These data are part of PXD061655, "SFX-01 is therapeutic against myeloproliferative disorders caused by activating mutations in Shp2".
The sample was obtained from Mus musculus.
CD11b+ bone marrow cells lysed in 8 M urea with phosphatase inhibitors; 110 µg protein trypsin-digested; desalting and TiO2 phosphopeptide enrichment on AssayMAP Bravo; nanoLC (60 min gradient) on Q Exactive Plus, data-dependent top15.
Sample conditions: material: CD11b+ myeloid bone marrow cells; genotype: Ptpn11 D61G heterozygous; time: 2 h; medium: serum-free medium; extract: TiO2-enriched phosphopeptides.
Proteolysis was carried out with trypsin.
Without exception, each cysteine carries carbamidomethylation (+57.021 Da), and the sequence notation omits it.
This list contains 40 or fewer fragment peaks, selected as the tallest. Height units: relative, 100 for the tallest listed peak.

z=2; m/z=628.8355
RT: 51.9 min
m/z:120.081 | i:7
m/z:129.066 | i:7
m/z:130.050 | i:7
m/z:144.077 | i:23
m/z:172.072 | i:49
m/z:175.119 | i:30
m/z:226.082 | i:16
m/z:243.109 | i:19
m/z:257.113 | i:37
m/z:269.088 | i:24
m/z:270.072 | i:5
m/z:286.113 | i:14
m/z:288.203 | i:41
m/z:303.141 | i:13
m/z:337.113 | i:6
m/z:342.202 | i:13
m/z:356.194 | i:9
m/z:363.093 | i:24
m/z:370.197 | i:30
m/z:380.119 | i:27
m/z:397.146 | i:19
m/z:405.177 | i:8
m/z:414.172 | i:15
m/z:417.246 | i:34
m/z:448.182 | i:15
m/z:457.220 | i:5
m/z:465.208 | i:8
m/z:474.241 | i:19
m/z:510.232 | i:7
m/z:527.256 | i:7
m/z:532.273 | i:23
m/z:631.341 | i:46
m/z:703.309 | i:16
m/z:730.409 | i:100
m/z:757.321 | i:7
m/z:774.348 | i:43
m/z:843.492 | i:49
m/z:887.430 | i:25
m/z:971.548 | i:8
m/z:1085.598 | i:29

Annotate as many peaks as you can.
175.119 [y1 +R] | 288.203 [y2 +I] | 417.246 [y3 +E] | 532.273 [y4 +D] | 631.341 [y5 +V] | 730.409 [y6 +V] | 843.492 [y7 +I] | 971.548 [y8 +Q] | 1085.598 [y9 +N] | 172.072 [b1 +(+43.01)-Q] | 286.113 [b2 +N] | 414.172 [b3 +Q] | 527.256 [b4 +I] | 269.088 [b2-NH3] | 397.146 [b3-NH3] | 510.232 [b4-NH3] | 144.077 [a1] | 243.109 [int NQ] | 356.194 [int NQI]

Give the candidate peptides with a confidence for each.
(+43.01)-QNQIVVDEIR - strong, 85%